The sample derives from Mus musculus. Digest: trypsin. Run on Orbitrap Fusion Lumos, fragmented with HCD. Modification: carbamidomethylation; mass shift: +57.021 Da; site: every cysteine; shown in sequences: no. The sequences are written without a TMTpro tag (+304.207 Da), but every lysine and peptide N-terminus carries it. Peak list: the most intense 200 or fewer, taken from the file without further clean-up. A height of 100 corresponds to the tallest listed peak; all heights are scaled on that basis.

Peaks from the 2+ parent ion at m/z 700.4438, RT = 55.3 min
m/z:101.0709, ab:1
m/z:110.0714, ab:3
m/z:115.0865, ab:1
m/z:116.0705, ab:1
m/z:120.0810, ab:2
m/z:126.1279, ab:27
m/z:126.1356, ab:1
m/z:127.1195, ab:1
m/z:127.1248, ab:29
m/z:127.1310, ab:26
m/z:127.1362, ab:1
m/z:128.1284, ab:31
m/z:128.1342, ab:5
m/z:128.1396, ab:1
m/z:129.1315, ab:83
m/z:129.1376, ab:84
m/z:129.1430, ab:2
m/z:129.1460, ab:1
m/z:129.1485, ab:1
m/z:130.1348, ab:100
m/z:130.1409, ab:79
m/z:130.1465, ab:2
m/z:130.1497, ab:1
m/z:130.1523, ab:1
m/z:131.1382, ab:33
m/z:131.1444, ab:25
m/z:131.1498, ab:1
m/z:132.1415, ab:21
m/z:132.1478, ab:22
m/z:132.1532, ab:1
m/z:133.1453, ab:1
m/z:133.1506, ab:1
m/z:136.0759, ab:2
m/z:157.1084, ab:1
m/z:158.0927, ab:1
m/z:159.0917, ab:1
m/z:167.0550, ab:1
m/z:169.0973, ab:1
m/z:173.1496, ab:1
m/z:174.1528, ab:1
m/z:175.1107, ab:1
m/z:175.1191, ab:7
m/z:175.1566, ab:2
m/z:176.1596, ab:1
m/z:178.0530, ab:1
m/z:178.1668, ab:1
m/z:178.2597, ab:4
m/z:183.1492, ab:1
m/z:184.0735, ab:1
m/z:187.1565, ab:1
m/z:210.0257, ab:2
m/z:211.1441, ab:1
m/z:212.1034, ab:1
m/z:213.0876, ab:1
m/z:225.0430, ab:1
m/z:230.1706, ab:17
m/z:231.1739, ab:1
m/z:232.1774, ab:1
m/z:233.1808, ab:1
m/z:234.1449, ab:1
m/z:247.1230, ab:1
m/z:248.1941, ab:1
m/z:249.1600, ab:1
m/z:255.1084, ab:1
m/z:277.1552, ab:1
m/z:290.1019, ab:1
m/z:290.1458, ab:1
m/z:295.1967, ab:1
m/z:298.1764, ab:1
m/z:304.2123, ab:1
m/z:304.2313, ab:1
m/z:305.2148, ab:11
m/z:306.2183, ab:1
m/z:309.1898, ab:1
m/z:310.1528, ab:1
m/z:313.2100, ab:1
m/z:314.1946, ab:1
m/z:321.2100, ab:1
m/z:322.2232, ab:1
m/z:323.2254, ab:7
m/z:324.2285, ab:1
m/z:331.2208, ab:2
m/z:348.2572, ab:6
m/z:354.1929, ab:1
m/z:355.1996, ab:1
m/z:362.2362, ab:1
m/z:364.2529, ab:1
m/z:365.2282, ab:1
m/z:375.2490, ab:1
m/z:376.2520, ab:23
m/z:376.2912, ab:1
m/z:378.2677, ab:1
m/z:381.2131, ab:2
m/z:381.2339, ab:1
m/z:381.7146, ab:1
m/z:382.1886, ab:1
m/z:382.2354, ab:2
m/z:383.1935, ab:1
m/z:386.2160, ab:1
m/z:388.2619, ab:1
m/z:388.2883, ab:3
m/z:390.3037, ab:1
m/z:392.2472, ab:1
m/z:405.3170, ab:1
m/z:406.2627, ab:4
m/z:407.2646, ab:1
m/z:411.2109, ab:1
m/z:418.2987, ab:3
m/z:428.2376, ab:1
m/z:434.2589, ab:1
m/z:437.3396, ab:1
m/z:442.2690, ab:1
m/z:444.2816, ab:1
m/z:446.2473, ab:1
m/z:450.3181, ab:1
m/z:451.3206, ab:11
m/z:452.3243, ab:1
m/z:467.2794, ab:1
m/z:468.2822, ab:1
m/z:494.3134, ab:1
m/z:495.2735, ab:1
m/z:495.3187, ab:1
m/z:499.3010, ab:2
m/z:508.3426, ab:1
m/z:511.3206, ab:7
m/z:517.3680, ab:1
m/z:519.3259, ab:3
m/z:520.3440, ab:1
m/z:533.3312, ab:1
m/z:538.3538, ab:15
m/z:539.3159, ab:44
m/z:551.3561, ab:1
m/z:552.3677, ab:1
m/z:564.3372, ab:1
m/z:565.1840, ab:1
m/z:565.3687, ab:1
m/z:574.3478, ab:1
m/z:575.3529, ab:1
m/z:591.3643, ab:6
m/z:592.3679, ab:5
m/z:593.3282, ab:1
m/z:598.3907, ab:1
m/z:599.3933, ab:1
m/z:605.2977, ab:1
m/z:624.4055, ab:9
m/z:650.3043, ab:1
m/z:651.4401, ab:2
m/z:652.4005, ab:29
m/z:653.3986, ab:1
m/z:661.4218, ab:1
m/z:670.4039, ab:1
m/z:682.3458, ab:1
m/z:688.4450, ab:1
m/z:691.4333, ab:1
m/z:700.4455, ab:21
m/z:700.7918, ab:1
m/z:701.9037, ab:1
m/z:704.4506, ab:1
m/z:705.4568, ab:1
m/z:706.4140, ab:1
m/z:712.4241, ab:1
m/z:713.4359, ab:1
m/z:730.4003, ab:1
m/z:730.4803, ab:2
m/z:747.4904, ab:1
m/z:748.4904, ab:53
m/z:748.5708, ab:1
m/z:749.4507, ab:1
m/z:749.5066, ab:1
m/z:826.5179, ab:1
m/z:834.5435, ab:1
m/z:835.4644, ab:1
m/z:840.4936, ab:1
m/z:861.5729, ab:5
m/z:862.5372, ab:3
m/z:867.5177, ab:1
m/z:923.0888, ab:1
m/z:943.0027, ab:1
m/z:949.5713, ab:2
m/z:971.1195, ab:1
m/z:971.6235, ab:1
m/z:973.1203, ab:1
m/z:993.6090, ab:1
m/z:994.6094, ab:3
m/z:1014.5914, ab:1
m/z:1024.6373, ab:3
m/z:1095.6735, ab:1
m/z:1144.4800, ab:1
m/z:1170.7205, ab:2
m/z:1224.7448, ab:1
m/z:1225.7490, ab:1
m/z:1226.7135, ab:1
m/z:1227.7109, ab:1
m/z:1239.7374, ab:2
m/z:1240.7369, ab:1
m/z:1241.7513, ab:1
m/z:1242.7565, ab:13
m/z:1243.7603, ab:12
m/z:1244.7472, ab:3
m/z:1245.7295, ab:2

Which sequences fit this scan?
AYIPISK (0.99)

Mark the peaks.
tag reporter (126.1279), tag reporter (126.1356), tag reporter (127.1195), tag reporter (127.1248), tag reporter (127.1310), tag reporter (127.1362), tag reporter (128.1284), tag reporter (128.1342), tag reporter (128.1396), tag reporter (129.1315), tag reporter (129.1376), tag reporter (129.1430), tag reporter (130.1348), tag reporter (130.1409), tag reporter (130.1465), tag reporter (131.1382), tag reporter (131.1444), tag reporter (131.1498), tag reporter (132.1415), tag reporter (132.1478), tag reporter (132.1532), tag reporter (133.1453), tag reporter (133.1506), Y immonium (136.0759), internal-IP-CO (183.1492), internal-IP (211.1441), internal-YI-CO (249.1600), internal-YI (277.1552), internal-PIS (298.1764), tag ion (305.2148), tag ion M+1 (306.2183), internal-IPI (324.2285), a1 (348.2572), b1 (376.2520), y1 (451.3206), y1 M+1 (452.3243), a2 (511.3206), y2-H2O (520.3440), y2 (538.3538), b2 (539.3159), a3 (624.4055), y3 (651.4401), b3 (652.4005), b3 M+1 (653.3986), precursor-H2O++ (691.4333), precursor++ (700.4455), y4-H2O (730.4803), y4 (748.4904), b4 (749.4507), a5 (834.5435), y5 (861.5729), b5 (862.5372), b6 (949.5713), y6 (1024.6373)